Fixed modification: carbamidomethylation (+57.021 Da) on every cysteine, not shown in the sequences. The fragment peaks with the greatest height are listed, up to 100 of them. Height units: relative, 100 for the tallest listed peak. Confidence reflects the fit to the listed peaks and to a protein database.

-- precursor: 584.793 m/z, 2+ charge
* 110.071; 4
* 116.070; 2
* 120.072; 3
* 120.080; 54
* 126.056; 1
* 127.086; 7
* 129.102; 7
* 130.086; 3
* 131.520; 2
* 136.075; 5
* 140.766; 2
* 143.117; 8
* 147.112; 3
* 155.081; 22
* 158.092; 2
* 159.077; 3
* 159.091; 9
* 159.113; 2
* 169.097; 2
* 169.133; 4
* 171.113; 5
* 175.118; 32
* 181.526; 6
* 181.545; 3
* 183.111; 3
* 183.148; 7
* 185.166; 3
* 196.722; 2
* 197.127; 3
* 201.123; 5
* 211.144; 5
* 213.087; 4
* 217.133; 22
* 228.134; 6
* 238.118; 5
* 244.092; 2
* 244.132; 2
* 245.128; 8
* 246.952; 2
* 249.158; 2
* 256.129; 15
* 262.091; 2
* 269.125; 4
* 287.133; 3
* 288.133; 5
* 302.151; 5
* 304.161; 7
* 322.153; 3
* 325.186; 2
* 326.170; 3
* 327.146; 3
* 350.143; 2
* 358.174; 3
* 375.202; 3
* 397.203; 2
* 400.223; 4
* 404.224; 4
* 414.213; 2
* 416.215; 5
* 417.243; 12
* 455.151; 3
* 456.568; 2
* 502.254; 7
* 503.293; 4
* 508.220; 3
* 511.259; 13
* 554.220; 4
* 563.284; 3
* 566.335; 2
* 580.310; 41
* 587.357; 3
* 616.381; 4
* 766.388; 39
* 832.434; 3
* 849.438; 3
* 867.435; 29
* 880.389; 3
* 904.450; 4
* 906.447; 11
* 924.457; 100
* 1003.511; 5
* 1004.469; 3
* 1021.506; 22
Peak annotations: 175.118 y1 +R; 304.161 y2 +E; 417.243 y3 +L; 580.310 y4 +Y; 766.388 y5 +W; 867.435 y6 +T; 924.457 y7 +G; 1021.506 y8 +P; 511.259 y8++; 245.128 b2 +FP; 302.151 b3 +G; 158.092 y1-NH3; 287.133 y2-NH3; 400.223 y3-NH3; 563.284 y4-NH3; 906.447 y7-H2O; 502.254 y8-H2O++; 217.133 a2; 127.086 internal PG-CO; 155.081 internal PG; 159.077 internal GT; 238.118 internal PGT-H2O; 256.129 internal PGT; 288.133 internal TW; 508.220 internal GTWY; 120.080 Imm-F; 136.075 Imm-Y; 159.091 Imm-W
Candidates:
  FPGTWYLER 0.99
Modified residues: none; Theoretical neutral mass: 1167.5713 Da; Intensity explained: 72%; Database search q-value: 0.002; Neutral mass: 1167.571 Da

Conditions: Species: Mus musculus. Sample details: material: liver extracellular matrix scaffold; genotype: wild type (Mfap2+/+ littermate); treatment: carbon tetrachloride (CCl4) injection; time: 8 weeks of CCl4; extract: decellularized insoluble matrix, in-solution digest. Protein cleavage by trypsin. Instrument used: LTQ Orbitrap Elite. Fragmentation used: HCD.